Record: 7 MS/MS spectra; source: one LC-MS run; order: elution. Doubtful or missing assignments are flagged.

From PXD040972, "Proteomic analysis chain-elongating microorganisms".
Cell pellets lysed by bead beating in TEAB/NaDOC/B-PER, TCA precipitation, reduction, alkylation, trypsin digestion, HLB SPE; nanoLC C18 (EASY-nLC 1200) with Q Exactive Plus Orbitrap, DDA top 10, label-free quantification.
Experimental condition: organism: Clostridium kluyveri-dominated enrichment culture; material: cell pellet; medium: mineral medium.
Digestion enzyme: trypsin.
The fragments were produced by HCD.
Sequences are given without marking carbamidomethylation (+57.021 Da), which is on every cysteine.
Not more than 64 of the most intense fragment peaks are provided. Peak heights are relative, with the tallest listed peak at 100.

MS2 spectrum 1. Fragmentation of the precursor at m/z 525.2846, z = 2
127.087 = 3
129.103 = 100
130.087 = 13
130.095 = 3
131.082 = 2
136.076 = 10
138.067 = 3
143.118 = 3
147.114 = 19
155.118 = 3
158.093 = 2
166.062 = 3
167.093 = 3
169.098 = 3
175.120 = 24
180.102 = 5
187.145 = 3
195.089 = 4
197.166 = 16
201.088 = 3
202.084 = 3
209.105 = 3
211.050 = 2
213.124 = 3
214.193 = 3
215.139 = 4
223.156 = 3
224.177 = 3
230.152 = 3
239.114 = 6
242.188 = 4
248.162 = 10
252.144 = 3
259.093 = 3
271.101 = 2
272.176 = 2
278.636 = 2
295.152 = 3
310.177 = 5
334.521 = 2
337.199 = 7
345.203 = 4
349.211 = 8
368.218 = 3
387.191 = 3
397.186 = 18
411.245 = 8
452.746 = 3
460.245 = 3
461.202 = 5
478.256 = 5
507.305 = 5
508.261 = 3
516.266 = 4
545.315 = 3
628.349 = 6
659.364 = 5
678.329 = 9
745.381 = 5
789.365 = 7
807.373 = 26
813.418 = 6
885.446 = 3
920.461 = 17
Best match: KIEAEETTK via the M+1 peak
Confidence in the match: 99%
Other contenders: none
PTMs: none
Chemical formula: C44H77N11O18
Backbone bonds with an ion: 7 of 8
Fragment assignments: 129.103 y1-H2O; 130.087 y1-NH3; 147.114 y1; 213.124 b4-NH3^2; 214.193 a2; 224.177 b2-H2O; 230.152 y2-H2O; 242.188 b2; 248.162 y2; 349.211 y3; 460.245 y4-H2O; 478.256 y4; 516.266 p-NH3^2; 678.329 y6; 789.365 y7-H2O; 807.373 y7; 920.461 y8

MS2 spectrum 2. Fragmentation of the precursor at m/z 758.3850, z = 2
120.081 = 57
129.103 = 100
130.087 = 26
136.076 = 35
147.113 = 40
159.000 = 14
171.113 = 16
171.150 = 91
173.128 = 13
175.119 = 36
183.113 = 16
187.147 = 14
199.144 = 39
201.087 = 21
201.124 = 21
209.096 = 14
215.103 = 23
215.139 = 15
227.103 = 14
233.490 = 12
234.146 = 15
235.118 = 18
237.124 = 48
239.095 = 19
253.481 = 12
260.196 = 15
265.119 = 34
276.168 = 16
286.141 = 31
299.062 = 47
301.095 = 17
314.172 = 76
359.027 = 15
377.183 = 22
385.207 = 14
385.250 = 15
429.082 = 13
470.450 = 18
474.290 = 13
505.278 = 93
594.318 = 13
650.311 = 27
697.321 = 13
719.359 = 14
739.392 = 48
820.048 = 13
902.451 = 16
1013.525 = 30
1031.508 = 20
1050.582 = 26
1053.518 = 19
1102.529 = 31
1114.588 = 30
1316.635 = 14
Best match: VVDVAEYPHPGFGK via the M+1 peak
Confidence in the match: 99%
Other contenders: none
PTMs: none
Chemical formula: C71H103N17O20
Backbone bonds with an ion: 8 of 13
Fragment assignments: 120.081 F immonium; 129.103 y1-H2O; 130.087 y1-NH3; 136.076 Y immonium; 147.113 y1; 171.113 int. VA; 171.150 a2; 199.144 b2; 201.087 int. AE; 215.103 int. VD; 235.118 int. PH; 286.141 int. DVA; 314.172 b3; 385.207 int. VDVA; 505.278 y5; 650.311 y12-NH3^2; 739.392 y7; 902.451 y8; 1031.508 y9; 1102.529 y10; 1316.635 y12

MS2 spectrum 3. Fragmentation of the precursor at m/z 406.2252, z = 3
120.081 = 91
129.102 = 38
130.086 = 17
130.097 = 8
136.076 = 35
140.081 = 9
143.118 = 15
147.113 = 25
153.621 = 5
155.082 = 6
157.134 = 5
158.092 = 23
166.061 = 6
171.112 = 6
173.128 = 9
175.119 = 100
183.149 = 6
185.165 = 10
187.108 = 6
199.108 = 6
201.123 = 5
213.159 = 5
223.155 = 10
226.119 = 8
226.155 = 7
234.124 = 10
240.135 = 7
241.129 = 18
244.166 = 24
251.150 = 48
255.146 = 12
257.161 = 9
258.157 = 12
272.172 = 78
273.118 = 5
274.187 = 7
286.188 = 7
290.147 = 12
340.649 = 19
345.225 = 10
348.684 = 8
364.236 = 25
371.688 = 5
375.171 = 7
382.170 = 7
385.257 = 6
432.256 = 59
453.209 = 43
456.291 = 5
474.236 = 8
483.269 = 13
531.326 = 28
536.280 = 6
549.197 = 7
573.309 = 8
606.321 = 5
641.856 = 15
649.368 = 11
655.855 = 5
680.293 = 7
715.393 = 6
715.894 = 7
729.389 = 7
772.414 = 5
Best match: LHIIGDIYDR via the M+2 peak
Confidence in the match: 99%
Other contenders: none
PTMs: none
Chemical formula: C55H87N15O16
Backbone bonds with an ion: 6 of 9
Fragment assignments: 136.076 Y immonium; 158.092 y1-NH3; 175.119 y1; 223.155 a2; 251.150 b2; 273.118 y2-NH3; 290.147 y2; 364.236 b3; 453.209 y3; 649.368 b6

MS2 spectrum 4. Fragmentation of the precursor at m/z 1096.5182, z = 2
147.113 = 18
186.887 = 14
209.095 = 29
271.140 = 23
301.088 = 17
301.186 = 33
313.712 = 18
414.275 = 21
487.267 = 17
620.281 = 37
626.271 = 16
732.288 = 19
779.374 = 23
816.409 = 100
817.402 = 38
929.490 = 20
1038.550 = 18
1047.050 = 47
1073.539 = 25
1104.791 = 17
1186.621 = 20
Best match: AAQVMM[Oxidation]ENNIGSLPVCQQGK via the M+1 peak
Confidence in the match: 45%
Other contenders: AAQVM[Oxidation]MENNIGSLPVCQQGK via the M+1 peak (confidence 40%)
The site of the modification is ambiguous.
Fragment assignments (top candidate): 147.113 y1; 271.140 b3; 620.281 y5; 816.409 y7; 929.490 y8; 1073.539 y10; 1186.621 y11

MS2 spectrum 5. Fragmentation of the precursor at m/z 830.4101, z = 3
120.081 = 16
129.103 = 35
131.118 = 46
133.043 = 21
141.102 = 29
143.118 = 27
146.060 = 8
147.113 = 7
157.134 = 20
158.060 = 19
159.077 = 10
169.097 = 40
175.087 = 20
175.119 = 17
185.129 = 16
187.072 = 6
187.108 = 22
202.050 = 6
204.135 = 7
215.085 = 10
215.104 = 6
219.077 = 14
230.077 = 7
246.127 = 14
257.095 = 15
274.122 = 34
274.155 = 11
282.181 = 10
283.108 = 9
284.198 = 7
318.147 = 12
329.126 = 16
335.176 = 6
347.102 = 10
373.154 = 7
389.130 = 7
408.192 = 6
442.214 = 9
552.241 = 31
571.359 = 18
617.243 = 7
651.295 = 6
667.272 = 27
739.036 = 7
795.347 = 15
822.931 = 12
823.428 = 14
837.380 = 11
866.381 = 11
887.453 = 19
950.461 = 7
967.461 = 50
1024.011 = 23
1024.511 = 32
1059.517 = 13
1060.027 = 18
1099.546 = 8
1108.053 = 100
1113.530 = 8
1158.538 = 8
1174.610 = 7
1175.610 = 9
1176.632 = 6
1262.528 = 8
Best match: ICPALCEGSCTLGVNREPISVR via the M+1 peak
Confidence in the match: 90%
Other contenders: none
PTMs: only the fixed ones
Chemical formula: C102H174N32O34S3
Backbone bonds with an ion: 8 of 21
Fragment assignments: 133.043 C(cam) immonium; 175.119 y1; 246.127 a2; 274.122 b2; 282.181 int. PAL; 329.126 int. CPA; 347.102 int. CEG; 442.214 b4; 571.359 y5; 739.036 y20^3; 822.931 y15^2; 823.428 y15^2 M+1; 887.453 y16^2; 967.461 y17^2; 1024.011 y18^2; 1024.511 y18^2 M+1; 1059.517 y19^2; 1060.027 y19^2 M+1; 1099.546 y20-NH3^2; 1108.053 y20^2

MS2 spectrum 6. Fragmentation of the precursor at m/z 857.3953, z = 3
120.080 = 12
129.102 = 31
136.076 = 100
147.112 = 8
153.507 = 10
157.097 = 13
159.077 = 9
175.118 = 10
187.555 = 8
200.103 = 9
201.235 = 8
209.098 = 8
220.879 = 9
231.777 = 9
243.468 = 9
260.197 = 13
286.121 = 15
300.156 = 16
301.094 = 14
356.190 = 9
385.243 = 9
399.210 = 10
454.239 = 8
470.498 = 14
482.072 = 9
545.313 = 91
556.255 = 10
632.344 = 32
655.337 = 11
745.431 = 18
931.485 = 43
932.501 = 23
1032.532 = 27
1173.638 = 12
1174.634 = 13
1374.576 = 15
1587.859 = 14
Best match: VGAQNMHYEESGAYTGEISPGMLK via the M+1 peak
Confidence in the match: 90%
Other contenders: none
PTMs: none
Chemical formula: C110H169N29O38S2
Backbone bonds with an ion: 10 of 23
Fragment assignments: 129.102 a2; 136.076 Y immonium; 147.112 y1; 157.097 b2; 159.077 int. TG; 200.103 int. AQ; 260.197 y2; 286.121 int. PGM; 300.156 int. GEI; 356.190 b4; 545.313 y5; 632.344 y6; 745.431 y7; 931.485 y9; 1032.532 y10; 1374.576 b13

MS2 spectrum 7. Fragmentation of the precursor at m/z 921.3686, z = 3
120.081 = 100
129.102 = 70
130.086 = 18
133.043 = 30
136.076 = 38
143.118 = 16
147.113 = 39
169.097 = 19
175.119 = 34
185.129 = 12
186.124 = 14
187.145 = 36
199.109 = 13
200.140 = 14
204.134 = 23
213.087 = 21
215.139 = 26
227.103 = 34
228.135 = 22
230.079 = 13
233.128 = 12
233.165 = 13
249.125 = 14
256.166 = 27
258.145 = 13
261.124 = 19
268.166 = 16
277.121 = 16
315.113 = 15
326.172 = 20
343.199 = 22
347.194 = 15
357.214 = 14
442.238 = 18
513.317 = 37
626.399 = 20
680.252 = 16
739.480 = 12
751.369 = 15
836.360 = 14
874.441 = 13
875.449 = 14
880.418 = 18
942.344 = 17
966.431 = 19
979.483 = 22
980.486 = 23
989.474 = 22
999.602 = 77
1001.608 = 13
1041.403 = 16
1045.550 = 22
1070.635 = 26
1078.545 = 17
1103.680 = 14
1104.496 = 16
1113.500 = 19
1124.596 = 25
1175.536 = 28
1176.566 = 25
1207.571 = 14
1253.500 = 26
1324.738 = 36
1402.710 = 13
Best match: ATCISCGLCPEVCPDVFDMDDDGK via the M+1 peak
Confidence in the match: 80%
Other contenders: none
Fragment assignments: 120.081 F immonium; 129.102 y1-H2O; 130.086 y1-NH3; 133.043 C(cam) immonium; 147.113 y1; 186.124 y2-H2O; 204.134 y2; 315.113 b3-H2O; 680.252 y6; 942.344 y8; 1041.403 y9; 1253.500 y11